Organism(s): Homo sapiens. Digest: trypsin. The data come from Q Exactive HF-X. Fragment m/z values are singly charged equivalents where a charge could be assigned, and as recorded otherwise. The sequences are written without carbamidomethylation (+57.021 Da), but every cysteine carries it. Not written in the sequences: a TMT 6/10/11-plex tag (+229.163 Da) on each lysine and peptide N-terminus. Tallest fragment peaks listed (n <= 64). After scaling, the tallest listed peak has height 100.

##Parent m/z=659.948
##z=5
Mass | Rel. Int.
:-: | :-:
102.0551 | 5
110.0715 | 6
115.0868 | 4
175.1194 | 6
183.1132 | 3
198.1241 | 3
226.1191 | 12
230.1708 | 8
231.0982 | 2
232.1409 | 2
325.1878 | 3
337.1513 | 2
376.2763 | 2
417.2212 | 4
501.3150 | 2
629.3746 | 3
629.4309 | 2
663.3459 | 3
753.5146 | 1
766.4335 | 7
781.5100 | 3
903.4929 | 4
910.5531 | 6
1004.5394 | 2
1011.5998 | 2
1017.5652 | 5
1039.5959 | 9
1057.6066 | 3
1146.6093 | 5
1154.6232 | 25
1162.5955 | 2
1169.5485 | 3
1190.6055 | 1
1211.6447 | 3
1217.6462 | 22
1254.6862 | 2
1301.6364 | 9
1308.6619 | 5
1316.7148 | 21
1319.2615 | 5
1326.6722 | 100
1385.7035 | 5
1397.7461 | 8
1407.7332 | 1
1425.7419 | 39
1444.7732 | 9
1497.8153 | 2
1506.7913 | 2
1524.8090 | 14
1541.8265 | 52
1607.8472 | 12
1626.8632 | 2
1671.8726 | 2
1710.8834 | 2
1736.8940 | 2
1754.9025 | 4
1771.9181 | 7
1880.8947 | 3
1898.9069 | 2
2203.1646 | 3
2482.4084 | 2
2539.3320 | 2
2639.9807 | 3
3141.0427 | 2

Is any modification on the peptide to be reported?
Yes, modified as follows: deamidation on N6.

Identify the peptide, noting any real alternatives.
KGHEEN[+0.9840]GDVVTEPQVAEKNEANGR - 99%

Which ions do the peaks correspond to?
175.12 -> y1, 232.14 -> y2, 417.22 -> y4, 1017.57 -> y7, 1146.61 -> y8, 1217.65 -> y9, 1316.71 -> y10, 1444.77 -> y11, 1541.83 -> y12, 1771.92 -> y14, 781.51 -> b3, 910.55 -> b4, 1039.60 -> b5, 1154.62 -> b6, 1211.64 -> b7, 1326.67 -> b8, 1425.74 -> b9, 1524.81 -> b10, 1754.90 -> b12, 1308.66 -> b8-18, 1407.73 -> b9-18, 1506.79 -> b10-18, 1607.85 -> b11-18, 1736.89 -> b12-18, 753.51 -> a3, 1011.60 -> a5, 1397.75 -> a9, 198.12 -> PQ-28 internal, 226.12 -> PQ internal, 231.10 -> TE internal, 325.19 -> PQV internal, 102.06 -> imm E, 110.07 -> imm H, 230.17 -> tag ion

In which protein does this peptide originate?
ATP-binding cassette sub-family F member 2 (ABCF2, Q9UG63), residues 25 to 48.

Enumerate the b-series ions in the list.
b3, b4, b5, b6, b7, b8, b9, b10 and b12.

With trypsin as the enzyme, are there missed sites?
The peptide has 2, after K1 and K18.

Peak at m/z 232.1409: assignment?
You are looking at y2 at m/z 232.1409, which corresponds to the last 2 residues (GR), charge 1+.